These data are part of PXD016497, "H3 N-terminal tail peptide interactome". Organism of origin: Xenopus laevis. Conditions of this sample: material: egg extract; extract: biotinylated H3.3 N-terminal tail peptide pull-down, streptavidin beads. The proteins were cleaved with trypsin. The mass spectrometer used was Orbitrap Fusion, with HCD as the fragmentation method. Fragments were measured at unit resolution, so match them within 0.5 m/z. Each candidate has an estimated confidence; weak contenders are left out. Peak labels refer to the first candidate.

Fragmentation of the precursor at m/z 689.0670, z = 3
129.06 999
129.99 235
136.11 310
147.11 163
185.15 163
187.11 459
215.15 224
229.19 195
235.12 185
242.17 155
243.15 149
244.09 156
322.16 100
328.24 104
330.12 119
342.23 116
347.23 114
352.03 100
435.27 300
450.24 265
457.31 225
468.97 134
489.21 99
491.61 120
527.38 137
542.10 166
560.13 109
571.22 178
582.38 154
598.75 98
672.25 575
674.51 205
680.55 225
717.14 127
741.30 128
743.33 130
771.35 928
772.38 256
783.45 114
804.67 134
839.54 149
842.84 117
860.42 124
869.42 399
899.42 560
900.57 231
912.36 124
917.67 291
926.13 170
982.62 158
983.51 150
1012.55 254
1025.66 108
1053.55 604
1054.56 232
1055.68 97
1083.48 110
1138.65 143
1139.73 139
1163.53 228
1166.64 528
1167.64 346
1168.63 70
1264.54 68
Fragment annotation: 457.31 y4 | 571.22 y5 +N | 672.25 y6 +T | 771.35 y7 +V | 899.42 y8 +K | 450.24 y8^2+ | 1012.55 y9 +I | 1083.48 y10 +A | 598.75 y11^2+ +L | 926.13 y17^2+ | 215.15 b2 +TI | 741.30 b7 | 869.42 b8 +Q | 435.27 b8^2+ | 491.61 b9^2+ +L | 1053.55 b10 +A | 527.38 b10^2+ | 1166.64 b11 +I | 187.11 a2 | 982.62 y18^2+ or b9 | 772.38 y7 iso1 | 900.57 y8 iso1 | 1054.56 b10 iso1 | 1167.64 b11 iso1
Interpretation: TIVERAAQLAIKVTNPNAR - very high, 99%
Elemental formula: C89H157N29O27
Mass error: -0.6 ppm
Observed mass: 2064.179 Da
Order not fixed by the main ion series: T1-I2, V3-A7, P16-R19